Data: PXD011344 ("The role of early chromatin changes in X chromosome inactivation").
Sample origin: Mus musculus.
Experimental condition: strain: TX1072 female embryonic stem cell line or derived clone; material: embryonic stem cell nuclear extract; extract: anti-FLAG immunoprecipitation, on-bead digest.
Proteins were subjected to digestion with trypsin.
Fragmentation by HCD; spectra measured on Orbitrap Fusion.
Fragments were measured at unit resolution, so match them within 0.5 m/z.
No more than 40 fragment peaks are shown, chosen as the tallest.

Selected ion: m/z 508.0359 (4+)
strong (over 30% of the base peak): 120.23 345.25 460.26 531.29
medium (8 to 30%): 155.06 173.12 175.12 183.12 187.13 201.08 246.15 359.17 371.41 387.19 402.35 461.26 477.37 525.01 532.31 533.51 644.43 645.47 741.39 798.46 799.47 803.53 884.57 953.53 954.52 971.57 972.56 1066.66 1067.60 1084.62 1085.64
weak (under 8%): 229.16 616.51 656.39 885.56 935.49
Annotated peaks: 175.12 (y(1) +R), 246.15 (y(2) +A), 345.25 (y(3) +V), 460.26 (y(4) +D), 531.29 (y(5) +A), 644.43 (y(6) +I), 741.39 (y(7) +P), 371.41 (y(7)++), 798.46 (y(8) +G), 201.08 (b(2) +EA), 971.57 (b(9)), 1084.62 (b(10) +I), 616.51 (b(11)++ +F), 229.16 (y(2)-NH3), 183.12 (b(2)-H2O), 387.19 (b(4)-H2O), 656.39 (b(6)-H2O), 953.53 (b(9)-H2O), 477.37 (b(9)-H2O++), 1066.66 (b(10)-H2O), 173.12 (a(2) or y(3)++), 120.23 (imm. F), 461.26 (y(4) isotope), 532.31 (y(5) isotope), 799.47 (y(8) isotope), 954.52 (b(9)-H2O isotope), 972.56 (b(9) isotope), 1085.64 (b(10) isotope)
Top hit: EAGFLRPVTIFGPIADVAR (secure, 99%)
Modified residues: none | Chemical formula: C94H149N25O25 | Calculated mass: 2028.1156 Da | Cleavages seen: 11 of 18 | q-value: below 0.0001 | Species: Mus musculus | Observed mass: 2028.114 Da | Order not fixed by the main ion series: E1-A2, G3-T9